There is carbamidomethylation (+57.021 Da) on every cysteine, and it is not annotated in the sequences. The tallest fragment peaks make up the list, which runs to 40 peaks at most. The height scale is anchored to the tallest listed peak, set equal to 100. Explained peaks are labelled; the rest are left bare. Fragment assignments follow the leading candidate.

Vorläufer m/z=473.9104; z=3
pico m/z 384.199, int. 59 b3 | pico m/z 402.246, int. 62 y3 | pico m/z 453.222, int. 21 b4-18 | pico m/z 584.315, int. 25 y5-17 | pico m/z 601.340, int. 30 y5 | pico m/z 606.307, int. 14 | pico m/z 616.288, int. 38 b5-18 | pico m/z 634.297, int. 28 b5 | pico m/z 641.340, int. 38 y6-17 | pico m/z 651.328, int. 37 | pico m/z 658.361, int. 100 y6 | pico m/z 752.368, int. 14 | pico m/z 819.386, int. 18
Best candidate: FHVSYQGQALNR, probability 0.90
Mods: none
Molecular formula: C63H94N20O18
Monoisotopic mass: 1418.7055 Da
Precursor mass error: +2.7 ppm
Share of listed intensity explained: 83%
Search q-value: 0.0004

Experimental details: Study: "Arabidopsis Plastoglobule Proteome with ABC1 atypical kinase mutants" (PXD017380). The sample material stems from Arabidopsis thaliana. Sample details: strain: Col-0; time: 2.5 weeks growth; medium: soil, 16 hour photoperiod. Proteolytic enzyme: trypsin. The instrument in this experiment was Q Exactive.